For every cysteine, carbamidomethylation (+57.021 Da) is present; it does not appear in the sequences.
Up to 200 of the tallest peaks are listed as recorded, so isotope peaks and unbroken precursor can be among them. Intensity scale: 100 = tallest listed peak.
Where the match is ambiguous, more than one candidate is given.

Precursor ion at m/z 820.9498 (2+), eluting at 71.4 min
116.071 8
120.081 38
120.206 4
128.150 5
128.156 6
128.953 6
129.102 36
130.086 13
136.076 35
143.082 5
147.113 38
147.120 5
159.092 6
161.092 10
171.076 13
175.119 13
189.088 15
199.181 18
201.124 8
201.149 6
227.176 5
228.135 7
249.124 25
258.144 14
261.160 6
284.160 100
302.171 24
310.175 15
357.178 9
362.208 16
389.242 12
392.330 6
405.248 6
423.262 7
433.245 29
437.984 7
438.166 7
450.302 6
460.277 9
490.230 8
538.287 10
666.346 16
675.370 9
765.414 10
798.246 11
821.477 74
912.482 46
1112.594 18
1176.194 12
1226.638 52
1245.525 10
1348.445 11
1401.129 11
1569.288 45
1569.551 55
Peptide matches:
1. STLINSLFVQDLYK (prob. 99%)
Mods: none; Chemical formula: C76H121N17O23; Precursor error: +1.8 ppm; Matched intensity: 57%; Order not fixed by the main ion series: S1-T2, S6-L7
Peak labels:
| m/z | ion |
|---|---|
| 120.081 | immonium F |
| 129.102 | y1-H2O |
| 130.086 | y1-NH3 |
| 136.076 | immonium Y |
| 147.113 | y1 |
| 161.092 | a2 |
| 171.076 | b2-H2O |
| 189.088 | b2 |
| 199.181 | LI-CO internal |
| 201.124 | SL internal |
| 227.176 | LI internal |
| 228.135 | IN internal |
| 261.160 | LF internal |
| 284.160 | b3-H2O |
| 302.171 | b3 |
| 310.175 | y2 |
| 357.178 | QDL internal |
| 405.248 | y3-H2O |
| 423.262 | y3 |
| 490.230 | FVQD internal |
| 538.287 | y4 |
| 666.346 | y5 |
| 765.414 | y6 |
| 912.482 | y7 |
| 1112.594 | y9 |
| 1226.638 | y10 |

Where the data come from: In terms of species, the sample is from Schistosoma mansoni. Experimental condition: material: esophageal fragment; time: adult, 45 days after mouse infection. Protein digestion was performed with trypsin.